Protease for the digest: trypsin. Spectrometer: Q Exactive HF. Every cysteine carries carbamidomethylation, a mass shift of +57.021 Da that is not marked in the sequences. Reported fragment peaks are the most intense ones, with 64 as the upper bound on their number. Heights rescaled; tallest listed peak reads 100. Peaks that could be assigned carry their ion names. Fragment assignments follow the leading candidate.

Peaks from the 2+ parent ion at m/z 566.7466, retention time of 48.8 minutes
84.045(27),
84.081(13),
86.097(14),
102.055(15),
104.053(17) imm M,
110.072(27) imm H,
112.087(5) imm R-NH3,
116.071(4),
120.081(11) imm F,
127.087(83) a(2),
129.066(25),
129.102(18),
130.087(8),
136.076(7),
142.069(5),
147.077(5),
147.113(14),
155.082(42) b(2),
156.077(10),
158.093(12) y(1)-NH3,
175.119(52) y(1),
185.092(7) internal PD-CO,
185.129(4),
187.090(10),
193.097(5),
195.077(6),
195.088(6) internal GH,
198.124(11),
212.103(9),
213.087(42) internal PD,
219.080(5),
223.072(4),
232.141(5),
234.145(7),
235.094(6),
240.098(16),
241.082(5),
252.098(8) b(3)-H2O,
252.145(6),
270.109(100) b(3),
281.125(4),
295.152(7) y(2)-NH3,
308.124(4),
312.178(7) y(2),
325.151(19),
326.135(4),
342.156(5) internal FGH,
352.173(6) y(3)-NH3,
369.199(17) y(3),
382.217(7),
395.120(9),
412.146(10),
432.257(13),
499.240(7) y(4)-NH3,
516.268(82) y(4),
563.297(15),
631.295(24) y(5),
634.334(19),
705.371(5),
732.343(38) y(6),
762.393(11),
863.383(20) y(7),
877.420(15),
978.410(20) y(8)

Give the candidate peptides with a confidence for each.
GPDMTDFGHR (confidence 0.99)

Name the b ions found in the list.
b2 and b3.

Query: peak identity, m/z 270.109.
m/z: 270.109 | Ion: b(3) | Description: the first 3 residues (GPD), charge 1+

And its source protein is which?
Thymidylate synthase (thyA, P0A0M5), residues 101 to 110; the same sequence is also encoded elsewhere (other genes: 6).

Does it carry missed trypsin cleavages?
Zero.